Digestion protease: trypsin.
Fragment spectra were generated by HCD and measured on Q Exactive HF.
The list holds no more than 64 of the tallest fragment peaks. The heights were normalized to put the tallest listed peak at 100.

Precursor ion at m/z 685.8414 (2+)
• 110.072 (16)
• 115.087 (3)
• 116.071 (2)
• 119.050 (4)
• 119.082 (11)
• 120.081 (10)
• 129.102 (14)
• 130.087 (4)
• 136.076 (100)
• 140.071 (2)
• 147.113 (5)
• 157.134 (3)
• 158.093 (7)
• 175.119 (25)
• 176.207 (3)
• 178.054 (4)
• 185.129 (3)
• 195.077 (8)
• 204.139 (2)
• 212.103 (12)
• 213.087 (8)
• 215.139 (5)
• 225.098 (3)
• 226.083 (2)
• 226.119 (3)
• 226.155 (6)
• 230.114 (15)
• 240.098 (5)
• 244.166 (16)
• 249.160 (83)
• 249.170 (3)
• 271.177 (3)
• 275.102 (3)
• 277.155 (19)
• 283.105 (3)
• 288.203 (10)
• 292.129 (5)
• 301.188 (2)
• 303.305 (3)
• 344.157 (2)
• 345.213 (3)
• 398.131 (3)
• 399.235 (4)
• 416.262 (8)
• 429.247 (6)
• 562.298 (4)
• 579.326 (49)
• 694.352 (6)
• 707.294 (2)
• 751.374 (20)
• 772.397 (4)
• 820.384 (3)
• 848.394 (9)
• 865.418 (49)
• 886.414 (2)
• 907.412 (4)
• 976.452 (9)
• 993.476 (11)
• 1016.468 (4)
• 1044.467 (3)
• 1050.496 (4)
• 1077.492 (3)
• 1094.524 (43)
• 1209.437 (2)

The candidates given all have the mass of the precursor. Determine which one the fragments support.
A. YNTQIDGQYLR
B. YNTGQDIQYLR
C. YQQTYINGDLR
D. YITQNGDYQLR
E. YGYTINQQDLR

Answer: D
Matching b and y ions: 4 for A, 3 for B, 3 for C, 10 for D and 2 for E.

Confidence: 99%
Peak labels: imm(Y) 136.076, y1-NH3 158.093, y1 175.119, int. TQ-H2O 212.103, int. IT 215.139, int. TQ 230.114, a2 249.160, y2-NH3 271.177, b2 277.155, y2 288.203, int. YQ 292.129, int. TQN 344.157, y3-NH3 399.235, y3 416.262, y4-NH3 562.298, y4 579.326, y5 694.352, y6 751.374, y7-NH3 848.394, y7 865.418, y8-NH3 976.452, y8 993.476, y9-NH3 1077.492, y9 1094.524